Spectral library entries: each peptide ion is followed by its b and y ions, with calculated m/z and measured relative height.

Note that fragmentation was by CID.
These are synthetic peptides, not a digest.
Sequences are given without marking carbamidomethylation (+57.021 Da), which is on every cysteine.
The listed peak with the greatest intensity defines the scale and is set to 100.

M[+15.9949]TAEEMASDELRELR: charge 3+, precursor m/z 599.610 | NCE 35
175.119 2 y1+
209.126 1 y3++
249.090 100 b2+
287.177 1 y4++
288.203 11 y2+
320.127 2 b3+
343.719 5 y5++
408.240 5 y6++
417.246 1 y3+
449.170 3 b4+
465.754 18 y7++
509.270 13 y8++
544.788 53 y9++
578.213 54 b5+
610.309 27 y10++
674.830 40 y11++
686.431 3 y5+
690.792 2 b12++
739.351 69 y12++
755.313 6 b13++
774.870 87 y13++
780.290 2 b7+
811.855 3 b14++
815.473 1 y6+
825.394 15 y14++
867.322 1 b8+
930.500 13 y7+
982.349 1 b9+
1017.532 1 y8+
1088.569 1 y9+
1111.392 1 b10+
1224.476 1 b11+

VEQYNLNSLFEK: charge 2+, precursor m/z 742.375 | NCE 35
229.118 4 b2+
276.155 9 y2+
357.177 15 b3+
369.195 3 y6++
423.224 29 y3+
520.240 19 b4+
536.308 20 y4+
564.290 8 y9++
623.340 32 y5+
628.320 100 y10++
634.283 16 b5+
737.383 8 y6+
747.367 6 b6+
850.467 23 y7+
861.410 7 b7+
948.442 8 b8+
964.510 39 y8+
1061.526 15 b9+
1127.573 52 y9+
1208.595 10 b10+
1255.632 18 y10+
1337.637 51 b11+
1384.674 1 y11+

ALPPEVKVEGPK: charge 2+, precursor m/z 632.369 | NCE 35
185.128 1 b2+
244.166 1 y2+
282.181 1 b3+
301.187 1 y3+
329.200 1 y6++
368.224 1 b7++
378.734 1 y7++
379.234 1 b4+
430.230 1 y4+
443.256 1 y8++
482.279 1 b9++
491.782 1 y9++
508.277 1 b5+
510.790 1 b10++
529.298 1 y5+
540.308 100 y10++
559.316 1 b11++
596.850 1 y11++
607.345 1 b6+
657.393 1 y6+
735.440 1 b7+
756.461 1 y7+
834.508 1 b8+
885.504 1 y8+
963.551 1 b9+
982.557 3 y9+
1020.572 1 b10+
1079.609 3 y10+
1117.625 1 b11+
1192.694 1 y11+

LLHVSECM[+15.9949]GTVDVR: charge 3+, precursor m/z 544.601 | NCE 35
175.119 3 y1+
195.111 1 y3++
227.175 12 b2+
232.155 1 b4++
274.187 12 y2+
295.169 3 y5++
340.192 4 b6++
364.234 13 b3+
389.214 26 y3+
397.197 11 y7++
420.208 16 b7++
463.303 100 b4+
477.213 10 y8++
488.283 61 y4+
493.725 45 b8++
522.236 19 b9++
550.335 7 b5+
572.760 32 b10++
585.250 6 y10++
589.330 11 y5+
622.294 24 b11++
634.784 5 y11++
646.352 39 y6+
679.377 15 b6+
679.808 15 b12++
703.314 9 y12++
729.342 4 b13++
759.856 5 y13++
793.387 7 y7+
839.408 13 b7+
986.443 2 b8+
1043.465 1 b9+
1144.513 1 b10+

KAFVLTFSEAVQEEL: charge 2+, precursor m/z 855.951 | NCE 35
261.145 2 y2+
347.208 2 b3+
390.187 5 y3+
404.242 1 b7++
446.276 12 b4+
512.279 3 b9++
518.246 22 y4+
547.798 2 b10++
559.360 24 b5+
597.332 7 b11++
617.314 11 y5+
660.408 22 b6+
661.361 12 b12++
688.351 12 y6+
790.404 100 b14++
807.476 41 b7+
817.394 9 y7+
894.508 10 b8+
904.426 21 y8+
1023.551 21 b9+
1051.494 16 y9+
1094.588 25 b10+
1152.542 24 y10+
1193.656 92 b11+
1265.626 10 y11+
1321.715 31 b12+
1364.694 3 y12+
1450.758 19 b13+
1511.763 1 y13+
1579.800 1 b14+
1582.800 1 y14+

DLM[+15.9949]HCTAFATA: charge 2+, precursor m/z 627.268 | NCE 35
191.103 7 y2+
229.118 1 b2+
262.140 6 y3+
337.125 1 b5++
376.154 1 b3+
409.208 4 y4+
423.168 1 b7++
480.245 2 y5+
496.702 8 b8++
513.213 3 b4+
532.220 26 b9++
569.755 12 y10++
581.293 2 y6+
582.744 100 b10++
673.243 1 b5+
741.324 1 y7+
774.291 4 b6+
845.328 16 b7+
878.383 1 y8+
992.396 27 b8+
1025.418 1 y9+
1063.434 39 b9+
1138.502 1 y10+
1164.481 1 b10+

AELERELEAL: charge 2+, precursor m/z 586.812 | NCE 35
201.087 4 b2+
203.139 13 y2+
300.161 1 b5++
314.171 7 b3+
332.182 5 y3+
364.682 1 b6++
421.224 4 b7++
430.230 1 y7++
443.214 4 b4+
445.266 2 y4+
485.746 27 b8++
486.772 8 y8++
521.264 100 b9++
551.293 1 y9++
574.308 1 y5+
599.315 5 b5+
728.357 5 b6+
730.409 4 y6+
841.441 28 b7+
859.452 4 y7+
970.484 43 b8+
972.536 8 y8+
1041.521 16 b9+
1101.579 1 y9+

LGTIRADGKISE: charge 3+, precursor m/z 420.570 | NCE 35
148.060 4 y1+
171.113 13 b2+
235.092 3 y2+
267.150 1 y5++
271.176 3 b5++
272.160 5 b3+
306.695 3 b6++
324.664 2 y6++
348.177 1 y3+
360.182 1 y7++
364.208 18 b7++
385.245 2 b4+
392.719 3 b8++
438.233 15 y8++
456.767 2 b9++
476.271 1 y4+
494.775 30 y9++
513.309 9 b10++
533.293 33 y5+
545.299 91 y10++
556.825 14 b11++
573.809 100 y11++
612.383 1 b6+
648.320 2 y6+
719.357 1 y7+
727.410 1 b7+
875.458 1 y8+
1112.642 1 b11+

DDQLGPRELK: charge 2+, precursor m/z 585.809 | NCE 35
231.061 9 b2+
260.197 24 y2+
321.700 1 y5++
350.211 3 y6++
359.120 34 b3+
389.239 5 y3+
406.753 3 y7++
456.215 8 b8++
470.782 74 y8++
472.204 20 b4+
512.757 13 b9++
528.296 60 y9++
529.225 56 b5+
545.341 12 y4+
626.278 2 b6+
642.393 31 y5+
699.415 100 y6+
782.379 9 b7+
812.499 30 y7+
911.422 47 b8+
940.557 2 y8+
1024.506 39 b9+

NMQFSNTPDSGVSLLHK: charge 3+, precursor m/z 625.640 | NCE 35
199.132 1 y3++
246.091 7 b2+
284.172 1 y2+
299.190 1 y5++
374.149 11 b3+
377.235 1 y7++
397.256 1 y3+
420.751 2 y8++
510.340 2 y4+
521.218 7 b4+
526.790 7 y10++
577.314 4 y11++
597.372 3 y5+
608.250 11 b5+
634.336 3 y12++
677.852 36 y13++
696.440 1 y6+
722.293 1 b6+
751.386 93 y14++
815.415 100 y15++
823.340 2 b7+
840.494 1 y8+
864.904 2 b16++
880.935 1 y16++
920.393 1 b8+
955.521 1 y9+
1035.420 1 b9+
1052.573 3 y10+
1122.452 1 b10+
1153.621 1 y11+
1179.474 1 b11+
1267.664 1 y12+
1278.542 1 b12+